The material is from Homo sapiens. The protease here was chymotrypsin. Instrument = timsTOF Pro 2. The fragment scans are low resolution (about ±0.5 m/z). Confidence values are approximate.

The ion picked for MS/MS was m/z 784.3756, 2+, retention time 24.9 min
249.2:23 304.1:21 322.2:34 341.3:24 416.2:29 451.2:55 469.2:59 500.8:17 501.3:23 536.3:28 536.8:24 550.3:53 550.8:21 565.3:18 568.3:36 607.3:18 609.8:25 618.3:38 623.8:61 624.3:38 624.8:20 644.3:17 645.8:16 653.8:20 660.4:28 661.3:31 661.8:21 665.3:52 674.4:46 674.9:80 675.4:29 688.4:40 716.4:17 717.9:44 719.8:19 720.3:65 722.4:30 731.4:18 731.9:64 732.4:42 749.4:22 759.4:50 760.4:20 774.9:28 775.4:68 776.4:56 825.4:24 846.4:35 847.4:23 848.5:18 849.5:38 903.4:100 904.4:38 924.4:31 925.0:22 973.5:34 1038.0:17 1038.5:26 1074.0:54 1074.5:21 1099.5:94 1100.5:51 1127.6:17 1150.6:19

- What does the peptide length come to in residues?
  15 amino acid residues.

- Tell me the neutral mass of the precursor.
  Multiplying (m/z − 1.00728) by 2 gives a neutral mass of 1566.737 Da.

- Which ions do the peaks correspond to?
  322.2 y3, 469.2 y4, 568.3 y5, 665.3 y6, 722.4 y7, 341.3 b3, 759.4 b7, 846.4 b8, 903.4 b9, 500.8 b10(2+), 1099.5 b11, 623.8 b12(2+), 674.4 b13(2+), 731.9 b14(2+), 304.1 y3-H2O, 731.4 a7, 550.3 b11(2+) or y5-H2O, 775.4 prec-H2O(2+), 760.4 b7 M+1, 847.4 b8 M+1, 904.4 b9 M+1, 1100.5 b11 M+1

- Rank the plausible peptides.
  #1 ALRTGEMSGPVFTDS (prob. 99%)

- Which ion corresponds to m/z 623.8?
  Peak at m/z 623.8, assigned b12(2+): the first 12 residues (ALRTGEMSGPVF), charge 2+.

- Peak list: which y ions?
  y3, y4, y5, y6 and y7.